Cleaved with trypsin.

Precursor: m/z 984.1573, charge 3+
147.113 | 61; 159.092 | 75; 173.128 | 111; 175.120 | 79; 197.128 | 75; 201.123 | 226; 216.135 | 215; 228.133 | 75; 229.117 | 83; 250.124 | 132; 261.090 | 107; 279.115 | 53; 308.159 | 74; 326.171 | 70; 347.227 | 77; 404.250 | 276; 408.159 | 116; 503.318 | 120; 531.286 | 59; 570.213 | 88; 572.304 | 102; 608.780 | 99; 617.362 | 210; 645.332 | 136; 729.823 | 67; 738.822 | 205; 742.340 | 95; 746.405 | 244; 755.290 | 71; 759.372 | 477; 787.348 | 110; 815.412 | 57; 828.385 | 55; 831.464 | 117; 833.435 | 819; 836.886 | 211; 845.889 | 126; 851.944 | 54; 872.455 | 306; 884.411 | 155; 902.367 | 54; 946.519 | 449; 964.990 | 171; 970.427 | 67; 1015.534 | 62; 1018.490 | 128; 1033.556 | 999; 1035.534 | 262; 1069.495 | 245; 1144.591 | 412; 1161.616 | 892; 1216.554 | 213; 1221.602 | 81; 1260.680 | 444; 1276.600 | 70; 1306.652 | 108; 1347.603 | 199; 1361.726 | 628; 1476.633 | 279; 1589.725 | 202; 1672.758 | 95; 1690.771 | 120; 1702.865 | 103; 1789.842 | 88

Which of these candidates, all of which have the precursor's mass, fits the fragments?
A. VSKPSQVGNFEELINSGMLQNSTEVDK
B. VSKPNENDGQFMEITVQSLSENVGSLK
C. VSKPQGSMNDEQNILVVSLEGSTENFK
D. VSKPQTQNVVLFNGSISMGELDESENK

It's B: VSKPNENDGQFMEITVQSLSENVGSLK. Matched b and y ions: 2 for A, 23 for B, 2 for C and 1 for D.

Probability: 99%
Marked peaks:
147.113 → y1
347.227 → y3
404.250 → y4
503.318 → y5
617.362 → y6
746.405 → y7
833.435 → y8
946.519 → y9
1033.556 → y10
1161.616 → y11
1260.680 → y12
1361.726 → y13
884.411 → b8
1069.495 → b10
1216.554 → b11
608.780 → b11++
1347.603 → b12
1476.633 → b13
738.822 → b13++
1589.725 → b14
1690.771 → b15
845.889 → b15++
1789.842 → b16
1015.534 → y10-H2O
1144.591 → y11-NH3
572.304 → y11-H2O++
729.823 → b13-H2O++
1672.758 → b15-H2O
836.886 → b15-H2O++
173.128 → int. TV-CO
201.123 → int. TV
216.135 → int. SK
228.133 → int. VQ
261.090 → int. ME
279.115 → int. FM
408.159 → int. FME
570.213 → int. PNEND